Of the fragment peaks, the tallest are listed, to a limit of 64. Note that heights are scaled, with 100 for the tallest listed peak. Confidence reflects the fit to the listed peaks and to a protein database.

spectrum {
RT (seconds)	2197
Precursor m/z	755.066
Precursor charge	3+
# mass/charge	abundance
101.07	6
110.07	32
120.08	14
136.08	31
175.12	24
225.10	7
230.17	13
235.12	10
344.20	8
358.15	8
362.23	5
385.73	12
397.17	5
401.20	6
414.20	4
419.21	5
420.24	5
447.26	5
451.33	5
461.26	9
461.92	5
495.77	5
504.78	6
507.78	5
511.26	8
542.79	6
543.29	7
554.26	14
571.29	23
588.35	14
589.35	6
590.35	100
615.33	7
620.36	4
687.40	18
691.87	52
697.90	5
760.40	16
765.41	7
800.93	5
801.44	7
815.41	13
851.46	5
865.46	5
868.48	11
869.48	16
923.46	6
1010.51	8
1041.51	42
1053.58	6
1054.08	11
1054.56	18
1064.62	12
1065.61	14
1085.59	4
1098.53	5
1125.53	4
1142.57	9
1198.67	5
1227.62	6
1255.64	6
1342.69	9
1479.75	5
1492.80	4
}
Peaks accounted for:
Imm-H: 110.07
y1+: 175.12
int. HS: 225.10
int. PH: 235.12
int. PEM: 358.15
b1+: 362.23
int. PPSD: 397.17
int. PPHS: 419.21
b6++: 461.26
b7-H2O++: 495.77
b7++: 504.78
y5-NH3+: 554.26
y5+: 571.29
b3+: 590.35
b4+: 687.40
y7+: 815.41
y9+: 1041.51
y10-NH3+: 1125.53
y10+: 1142.57
y11+: 1255.64
y12+: 1342.69
y13+: 1479.75
Possible sequences:
1. (+304.21)-GIDPPHSLTPEMIPPSDR (confidence 99%)
Monoisotopic mass: 2262.1639 Da; Bonds covered: 11 of 17; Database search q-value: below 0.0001; Protein: Epidermal growth factor receptor substrate 15 (Eps15, P42567); Residues the ladder does not order: I2-D3, P10-E11, M12-I13, P14-D17

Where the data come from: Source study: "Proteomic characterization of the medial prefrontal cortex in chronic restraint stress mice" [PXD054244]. Source species: Mus musculus. The sample: material: medial prefrontal cortex. Digested with trypsin. Instrument used: Orbitrap Fusion Lumos.